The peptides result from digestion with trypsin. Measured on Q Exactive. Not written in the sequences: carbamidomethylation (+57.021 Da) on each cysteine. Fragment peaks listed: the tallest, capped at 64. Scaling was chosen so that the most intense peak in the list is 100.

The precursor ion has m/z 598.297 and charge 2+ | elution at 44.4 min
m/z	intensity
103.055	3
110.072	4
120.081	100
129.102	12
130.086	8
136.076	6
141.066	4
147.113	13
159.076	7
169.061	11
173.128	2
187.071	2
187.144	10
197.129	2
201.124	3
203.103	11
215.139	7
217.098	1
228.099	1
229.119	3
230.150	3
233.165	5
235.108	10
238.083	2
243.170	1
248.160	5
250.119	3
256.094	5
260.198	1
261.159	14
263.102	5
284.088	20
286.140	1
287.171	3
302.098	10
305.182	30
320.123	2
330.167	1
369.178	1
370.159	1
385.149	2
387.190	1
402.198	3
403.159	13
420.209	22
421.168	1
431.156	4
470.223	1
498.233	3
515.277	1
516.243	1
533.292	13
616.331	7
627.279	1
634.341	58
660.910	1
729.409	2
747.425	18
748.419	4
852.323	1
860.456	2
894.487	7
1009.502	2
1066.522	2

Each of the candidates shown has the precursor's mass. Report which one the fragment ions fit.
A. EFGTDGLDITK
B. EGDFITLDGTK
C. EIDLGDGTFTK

Best fit: B
The counts of b and y ions that match are 3 for A, 10 for B and 3 for C.

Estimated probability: 0.99
Fragment matches: 120.081 is immonium F | 129.102 is y1-H2O | 130.086 is y1-NH3 | 147.113 is y1 | 159.076 is a2 | 169.061 is b2-H2O | 187.071 is b2 | 187.144 is internal-IT-CO | 197.129 is internal-IT-H2O | 201.124 is internal-LD-CO | 215.139 is internal-IT | 229.119 is internal-LD | 230.150 is y2-H2O | 233.165 is internal-FI-CO | 235.108 is internal-DF-CO | 248.160 is y2 | 261.159 is internal-FI | 263.102 is internal-DF | 284.088 is b3-H2O | 286.140 is internal-LDG | 287.171 is y3-H2O | 302.098 is b3 | 305.182 is y3 | 320.123 is internal-GDF | 330.167 is internal-TLD | 387.190 is internal-TLDG | 402.198 is y4-H2O | 420.209 is y4 | 431.156 is b4-H2O | 515.277 is y5-H2O | 533.292 is y5 | 616.331 is y6-H2O | 634.341 is y6 | 729.409 is y7-H2O | 747.425 is y7 | 894.487 is y8